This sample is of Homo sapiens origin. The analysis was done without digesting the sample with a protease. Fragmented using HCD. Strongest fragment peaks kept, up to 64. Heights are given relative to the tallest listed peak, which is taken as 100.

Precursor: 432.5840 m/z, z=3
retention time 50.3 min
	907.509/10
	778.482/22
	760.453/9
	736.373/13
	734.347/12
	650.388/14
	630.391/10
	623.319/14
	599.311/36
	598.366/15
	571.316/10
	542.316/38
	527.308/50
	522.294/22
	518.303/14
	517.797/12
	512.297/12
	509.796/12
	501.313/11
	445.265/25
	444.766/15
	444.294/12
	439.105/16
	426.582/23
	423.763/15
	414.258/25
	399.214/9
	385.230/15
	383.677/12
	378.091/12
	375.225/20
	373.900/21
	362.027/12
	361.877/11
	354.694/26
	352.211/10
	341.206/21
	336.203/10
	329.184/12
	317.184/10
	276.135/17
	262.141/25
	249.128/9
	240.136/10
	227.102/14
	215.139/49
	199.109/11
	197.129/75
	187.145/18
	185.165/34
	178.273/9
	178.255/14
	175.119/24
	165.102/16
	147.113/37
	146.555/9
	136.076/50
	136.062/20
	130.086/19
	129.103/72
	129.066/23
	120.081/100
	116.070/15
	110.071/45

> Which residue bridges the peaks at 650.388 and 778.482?
The step is 128.094; lysine (K) has residue mass 128.095 and matches it.

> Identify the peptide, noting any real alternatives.
EIFQKKFLDK (high)

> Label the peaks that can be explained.
immonium F = 120.081; y1-H2O+ = 129.103; y1-NH3+ = 130.086; y1+ = 147.113; a2+ = 215.139; y2+ = 262.141; y5-NH3++ = 317.184; y3+ = 375.225; p-H2O+++ = 426.582; y7-H2O++ = 444.766; y7-NH3++ = 445.265; y8-H2O++ = 518.303; y4+ = 522.294; y8++ = 527.308; y5+ = 650.388; y6+ = 778.482

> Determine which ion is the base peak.
Ion: immonium F. m/z: 120.081. Corresponds to the immonium ion of phenylalanine.